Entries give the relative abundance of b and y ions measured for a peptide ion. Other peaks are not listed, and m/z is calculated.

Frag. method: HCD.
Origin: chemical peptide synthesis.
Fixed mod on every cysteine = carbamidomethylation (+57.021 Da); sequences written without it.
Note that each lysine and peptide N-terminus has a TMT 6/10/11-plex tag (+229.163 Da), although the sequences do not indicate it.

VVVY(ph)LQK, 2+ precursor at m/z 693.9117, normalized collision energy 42
329.239 999 b1
376.276 460 y1
428.307 759 b2
504.334 270 y2
527.375 440 b3
617.418 210 y3
770.405 210 b4
860.448 110 y4
883.489 70 b5
959.516 90 y5
1011.548 40 b6
1058.585 80 y6

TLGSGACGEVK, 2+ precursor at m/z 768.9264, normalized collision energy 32
331.218 839 b1
376.276 999 y1
411.223 10 y5 2+
444.302 649 b2
475.344 659 y2
501.323 370 b3
588.355 320 b4
603.821 60 y10 2+
604.387 110 y3
645.377 230 b5
661.408 350 y4
716.414 370 b6
821.439 410 y5
876.445 230 b7
892.476 180 y6
933.466 110 b8
949.497 400 y7
1036.529 290 y8
1062.509 739 b9
1093.551 779 y9
1161.577 400 b10
1206.635 539 y10

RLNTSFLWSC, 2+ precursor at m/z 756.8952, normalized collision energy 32
179.048 509 y1
266.081 829 y2
386.271 50 b1
401.243 70 b5 2+
452.160 230 y3
474.777 340 b6 2+
531.319 999 b7 2+
565.244 20 y4
613.398 30 b3
624.359 639 b8 2+
667.875 579 b9 2+
714.446 20 b4
801.478 50 b5
948.546 170 b6
1061.630 549 b7
1247.710 170 b8
1334.742 50 b9

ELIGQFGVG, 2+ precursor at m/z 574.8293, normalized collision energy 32
175.108 70 y2
232.129 30 y3
359.213 40 b1
379.198 20 y4
472.297 110 b2
585.381 430 b3
642.402 170 b4
770.461 999 b5
917.529 190 b6
974.551 759 b7

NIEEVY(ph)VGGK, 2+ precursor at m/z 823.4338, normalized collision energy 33
344.213 420 b1
376.276 150 y1
433.297 130 y2
457.297 310 b2
490.319 350 y3
586.340 360 b3
589.387 200 y4
715.382 350 b4
814.451 999 b5
832.417 250 y5
931.485 180 y6
1057.480 150 b6
1060.528 60 y7
1156.549 100 b7
1189.570 110 y8
1213.570 40 b8
1270.592 30 b9
1302.654 90 y9

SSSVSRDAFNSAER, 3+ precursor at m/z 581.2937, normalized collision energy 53
175.119 999 y1
304.162 60 y2
317.202 200 b1
404.234 290 b2
417.238 30 b6 2+
462.231 100 y4
474.751 260 b7 2+
491.266 599 b3
510.270 60 b8 2+
576.274 100 y5
583.804 40 b9 2+
590.335 180 b4
640.825 60 b10 2+
677.367 70 b5
723.342 60 y6
794.379 130 y7
909.406 40 y8

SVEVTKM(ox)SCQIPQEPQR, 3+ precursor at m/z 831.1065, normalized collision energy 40
175.119 679 y1
303.178 50 y2
317.202 380 b1
400.230 799 y3
416.271 190 b2
529.273 60 y4
545.313 579 b3
551.847 220 b6 2+
644.382 250 b4
657.331 80 y5
745.429 190 b5
754.384 999 y6
812.926 70 b10 2+
867.468 120 y7
869.468 40 b11 2+
995.527 90 y8
1155.557 170 y9
1242.590 170 y10

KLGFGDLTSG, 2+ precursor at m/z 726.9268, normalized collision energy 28
163.071 20 y2
264.119 30 y3
481.315 30 b5 2+
538.829 999 b6 2+
587.428 50 b1
595.371 420 b7 2+
645.895 679 b8 2+
689.411 250 b9 2+
700.512 30 b2
757.534 20 b3
866.425 20 y9
904.602 10 b4
1076.651 40 b6
1189.734 30 b7

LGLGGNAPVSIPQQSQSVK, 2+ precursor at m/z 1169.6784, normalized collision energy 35
343.254 120 b1
376.276 260 y1
400.276 110 b2
475.344 90 y2
513.360 120 b3
562.376 150 y3
570.381 80 b4
627.403 50 b5
690.435 70 y4
741.446 340 b6
777.467 140 y5
812.483 420 b7
905.525 80 y6
909.536 30 b8
1008.604 180 b9
1033.584 40 y7
1095.636 370 b10
1130.637 999 y8
1208.720 280 b11
1243.721 60 y9
1330.753 120 y10
1429.821 10 y11
1433.831 20 b13
1526.874 160 y12
1561.890 10 b14
1597.911 30 y13
1825.997 20 y16